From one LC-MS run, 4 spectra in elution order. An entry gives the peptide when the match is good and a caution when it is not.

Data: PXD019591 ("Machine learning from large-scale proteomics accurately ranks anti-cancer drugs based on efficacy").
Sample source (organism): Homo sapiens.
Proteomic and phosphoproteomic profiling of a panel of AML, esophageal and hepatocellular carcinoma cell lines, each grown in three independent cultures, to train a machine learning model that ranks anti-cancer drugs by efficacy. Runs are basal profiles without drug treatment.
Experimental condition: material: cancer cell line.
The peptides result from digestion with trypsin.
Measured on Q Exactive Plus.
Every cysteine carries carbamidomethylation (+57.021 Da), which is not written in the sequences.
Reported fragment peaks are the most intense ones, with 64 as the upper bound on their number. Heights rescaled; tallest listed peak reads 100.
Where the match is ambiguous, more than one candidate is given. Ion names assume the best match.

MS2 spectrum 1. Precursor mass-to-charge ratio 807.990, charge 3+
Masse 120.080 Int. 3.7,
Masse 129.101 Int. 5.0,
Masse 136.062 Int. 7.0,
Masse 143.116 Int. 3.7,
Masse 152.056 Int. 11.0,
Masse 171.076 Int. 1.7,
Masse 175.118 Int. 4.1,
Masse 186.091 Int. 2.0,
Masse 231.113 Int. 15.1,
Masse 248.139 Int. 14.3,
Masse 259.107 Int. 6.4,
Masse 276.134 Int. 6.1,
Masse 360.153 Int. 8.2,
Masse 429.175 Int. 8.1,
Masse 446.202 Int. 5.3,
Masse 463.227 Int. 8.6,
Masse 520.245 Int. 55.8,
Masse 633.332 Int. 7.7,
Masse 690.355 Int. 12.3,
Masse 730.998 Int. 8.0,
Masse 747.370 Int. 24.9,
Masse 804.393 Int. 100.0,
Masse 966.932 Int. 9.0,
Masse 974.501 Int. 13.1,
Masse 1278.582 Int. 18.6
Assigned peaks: 120.080 imm. F | 175.118 y_1 | 248.139 a_2 | 259.107 b_2-NH3 | 276.134 b_2 | 360.153 b_3-NH3 | 446.202 b_4-H2O | 463.227 y_5 | 520.245 y_6 | 633.332 y_7 | 690.355 y_8 | 747.370 y_9 | 804.393 y_10 | 974.501 y_12 | 1278.582 y_15
Possible sequences:
1. QFTSSS[+79.9663]S[+79.9663]MKGSCGIGGGIGGGSSR (very low)
2. QFTS[+79.9663]SS[+79.9663]SMKGSCGIGGGIGGGSSR (very low)
3. QFTS[+79.9663]SSS[+79.9663]MKGSCGIGGGIGGGSSR (very low)
4. QFTS[+79.9663]S[+79.9663]SSMKGSCGIGGGIGGGSSR (very low)
The site of the modification is ambiguous.

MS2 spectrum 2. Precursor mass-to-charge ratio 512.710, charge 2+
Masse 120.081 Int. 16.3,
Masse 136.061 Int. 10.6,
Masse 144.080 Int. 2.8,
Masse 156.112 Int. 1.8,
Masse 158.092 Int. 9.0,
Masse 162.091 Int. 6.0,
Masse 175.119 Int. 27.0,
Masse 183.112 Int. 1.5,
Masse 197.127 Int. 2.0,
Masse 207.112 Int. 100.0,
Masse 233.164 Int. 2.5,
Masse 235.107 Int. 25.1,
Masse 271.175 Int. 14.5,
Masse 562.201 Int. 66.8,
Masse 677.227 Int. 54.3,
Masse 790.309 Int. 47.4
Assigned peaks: 120.081 imm. F | 158.092 y_1-NH3 | 175.119 y_1 | 207.112 a_2 | 235.107 b_2 | 562.201 y_4 | 677.227 y_5 | 790.309 y_6
Possible sequences:
1. SFLDSGY[+79.9663]R (high)
Share of listed intensity explained: 89%; Stretches of unproven order: S1-F2, S5-Y7

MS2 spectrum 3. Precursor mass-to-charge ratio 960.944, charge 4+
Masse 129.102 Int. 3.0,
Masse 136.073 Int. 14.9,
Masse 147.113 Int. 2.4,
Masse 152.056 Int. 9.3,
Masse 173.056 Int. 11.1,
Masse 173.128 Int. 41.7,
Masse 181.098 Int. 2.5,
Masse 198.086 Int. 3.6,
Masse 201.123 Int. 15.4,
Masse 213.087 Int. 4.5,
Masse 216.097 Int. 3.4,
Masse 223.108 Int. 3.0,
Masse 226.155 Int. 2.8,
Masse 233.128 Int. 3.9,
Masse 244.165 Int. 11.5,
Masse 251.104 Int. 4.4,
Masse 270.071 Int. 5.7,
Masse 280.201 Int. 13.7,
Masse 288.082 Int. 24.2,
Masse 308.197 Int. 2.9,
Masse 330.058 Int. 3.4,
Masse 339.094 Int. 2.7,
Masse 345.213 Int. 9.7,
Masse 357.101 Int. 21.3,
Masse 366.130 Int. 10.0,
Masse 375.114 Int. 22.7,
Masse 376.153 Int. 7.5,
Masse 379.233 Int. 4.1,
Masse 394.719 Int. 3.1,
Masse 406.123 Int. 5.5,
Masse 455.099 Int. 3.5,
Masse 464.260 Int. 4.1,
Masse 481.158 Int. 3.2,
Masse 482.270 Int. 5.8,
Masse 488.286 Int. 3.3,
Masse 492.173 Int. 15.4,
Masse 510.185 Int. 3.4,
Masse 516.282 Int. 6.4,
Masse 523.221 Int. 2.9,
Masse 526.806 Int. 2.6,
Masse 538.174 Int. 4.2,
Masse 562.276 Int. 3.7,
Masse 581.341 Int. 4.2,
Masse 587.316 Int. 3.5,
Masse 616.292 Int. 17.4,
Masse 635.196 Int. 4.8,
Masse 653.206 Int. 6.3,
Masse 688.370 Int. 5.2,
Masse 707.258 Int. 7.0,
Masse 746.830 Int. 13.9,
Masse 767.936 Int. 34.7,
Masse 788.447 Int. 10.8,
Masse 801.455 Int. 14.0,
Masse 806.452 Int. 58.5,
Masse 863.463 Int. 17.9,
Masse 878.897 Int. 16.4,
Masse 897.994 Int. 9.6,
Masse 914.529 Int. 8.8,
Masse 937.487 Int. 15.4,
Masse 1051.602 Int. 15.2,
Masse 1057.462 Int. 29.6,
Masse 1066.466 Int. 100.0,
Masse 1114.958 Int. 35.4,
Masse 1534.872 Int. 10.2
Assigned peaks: 173.128 a_2 | 201.123 b_2 | 688.370 y_6 | 707.258 b_7 | 767.936 y_14(2+) | 801.455 y_7 | 914.529 y_8 | 937.487 y_17(2+) | 1051.602 y_9 | 1534.872 y_14
Possible sequences:
1. TVSSDGCSTPSREEGGCSLAST[+79.9663]PATTLHLLQLSGQR (very low)
2. TVSSDGCST[+79.9663]PSREEGGCSLASTPATTLHLLQLSGQR (very low)
3. TVSSDGCSTPSREEGGCSLAS[+79.9663]TPATTLHLLQLSGQR (very low)
4. TVSSDGCSTPSREEGGCS[+79.9663]LASTPATTLHLLQLSGQR (very low)
The site of the modification is ambiguous.

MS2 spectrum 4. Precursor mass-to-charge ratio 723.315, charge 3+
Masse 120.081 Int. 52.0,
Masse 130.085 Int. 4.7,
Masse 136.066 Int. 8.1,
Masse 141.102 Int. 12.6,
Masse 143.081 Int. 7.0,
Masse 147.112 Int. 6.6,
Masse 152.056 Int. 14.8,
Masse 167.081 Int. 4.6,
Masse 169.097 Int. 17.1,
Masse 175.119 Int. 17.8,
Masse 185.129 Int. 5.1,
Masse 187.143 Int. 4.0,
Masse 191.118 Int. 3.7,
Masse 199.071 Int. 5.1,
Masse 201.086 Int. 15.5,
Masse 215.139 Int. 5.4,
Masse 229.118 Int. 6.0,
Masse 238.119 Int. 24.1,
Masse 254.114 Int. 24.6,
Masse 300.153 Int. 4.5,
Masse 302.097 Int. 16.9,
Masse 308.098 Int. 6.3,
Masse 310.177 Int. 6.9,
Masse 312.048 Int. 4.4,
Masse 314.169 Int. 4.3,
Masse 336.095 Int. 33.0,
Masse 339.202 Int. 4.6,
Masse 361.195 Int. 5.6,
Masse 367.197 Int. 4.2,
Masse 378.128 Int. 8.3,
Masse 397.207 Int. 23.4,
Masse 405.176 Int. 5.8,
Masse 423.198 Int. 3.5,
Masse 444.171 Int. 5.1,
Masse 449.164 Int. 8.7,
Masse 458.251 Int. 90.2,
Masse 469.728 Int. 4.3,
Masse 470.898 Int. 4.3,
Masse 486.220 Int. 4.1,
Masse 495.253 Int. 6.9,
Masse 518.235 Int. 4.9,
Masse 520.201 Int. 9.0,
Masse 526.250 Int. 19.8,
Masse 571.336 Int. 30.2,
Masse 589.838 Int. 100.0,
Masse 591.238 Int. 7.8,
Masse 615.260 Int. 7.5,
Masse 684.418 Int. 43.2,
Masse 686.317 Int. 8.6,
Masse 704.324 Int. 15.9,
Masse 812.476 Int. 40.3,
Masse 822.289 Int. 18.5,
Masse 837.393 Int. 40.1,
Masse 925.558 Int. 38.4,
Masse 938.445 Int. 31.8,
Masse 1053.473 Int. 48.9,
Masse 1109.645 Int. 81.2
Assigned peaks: 120.081 imm. F | 130.085 y_1-NH3 | 143.081 b_2 | 147.112 y_1 | 300.153 internal DAI | 302.097 internal DDA | 310.177 y_2 | 314.169 internal IAE | 378.128 internal FDD | 397.207 y_3 | 405.176 b_4 | 449.164 internal AFDD | 469.728 y_8-H3PO4(2+) | 520.201 b_5 | 526.250 y_4 | 591.238 b_6 | 686.317 b_7-H2O | 704.324 b_7 | 822.289 y_6 | 837.393 y_7-H3PO4 | 938.445 y_8-H3PO4 | 1053.473 y_9-H3PO4
Possible sequences:
1. AAFDDAIAELDTLS[+79.9663]EESYK (high)
Share of listed intensity explained: 34%; Stretches of unproven order: F3-D4, A8-L13, S14-E15